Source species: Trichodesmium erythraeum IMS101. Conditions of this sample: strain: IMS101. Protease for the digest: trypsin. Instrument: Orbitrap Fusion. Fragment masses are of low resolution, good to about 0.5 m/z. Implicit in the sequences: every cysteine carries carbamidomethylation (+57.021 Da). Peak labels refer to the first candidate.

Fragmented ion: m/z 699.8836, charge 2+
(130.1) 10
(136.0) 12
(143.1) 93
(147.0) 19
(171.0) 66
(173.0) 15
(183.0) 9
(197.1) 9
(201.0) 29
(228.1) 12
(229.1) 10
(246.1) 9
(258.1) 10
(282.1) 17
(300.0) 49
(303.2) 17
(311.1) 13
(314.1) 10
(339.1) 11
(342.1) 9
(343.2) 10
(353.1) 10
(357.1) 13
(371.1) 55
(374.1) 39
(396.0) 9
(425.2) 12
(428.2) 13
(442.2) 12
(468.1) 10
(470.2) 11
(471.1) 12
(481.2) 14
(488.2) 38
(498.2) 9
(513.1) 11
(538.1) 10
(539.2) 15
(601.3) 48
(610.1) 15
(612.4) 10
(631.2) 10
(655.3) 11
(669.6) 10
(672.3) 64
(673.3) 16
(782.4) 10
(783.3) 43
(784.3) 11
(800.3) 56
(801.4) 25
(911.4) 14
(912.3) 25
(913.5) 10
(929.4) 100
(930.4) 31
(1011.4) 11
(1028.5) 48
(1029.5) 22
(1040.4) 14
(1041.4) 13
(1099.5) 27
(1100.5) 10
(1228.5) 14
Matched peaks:
ion	m/z
y1 +K	147.0
y2 +V	246.1
y3 +G	303.2
y4 +A	374.1
y5 +N	488.2
y6 +L	601.3
y7 +A	672.3
y8 +Q	800.3
y9 +E	929.4
y10 +V	1028.5
y11 +A	1099.5
y12 +E	1228.5
b2 +GI	171.0
b3 +E	300.0
b4 +A	371.1
b5 +V	470.2
b9	911.4
y2-H2O	228.1
y7-NH3	655.3
y8-NH3	783.3
y9-NH3	912.3
y10-NH3	1011.4
b3-H2O	282.1
b4-H2O	353.1
a2	143.1
a4	343.2
a5	442.2
y7 iso1	673.3
y8-NH3 iso1	784.3
y8 iso1	801.4
y9-NH3 iso1	913.5
y9 iso1	930.4
y10 iso1	1029.5
y11 iso1	1100.5
Interpretation: GIEAVEQALNAGVK, near certain, 99%
Modified residues: none
Error: +0.9 ppm
Share of listed intensity explained: 74%
Cleavages seen: 12 of 13
From protein: Phosphoribosylglycinamide formyltransferase (purN, Q10VW9)
Residues: 164-177
Protein's organism: Trichodesmium erythraeum
Observed mass: 1397.753 Da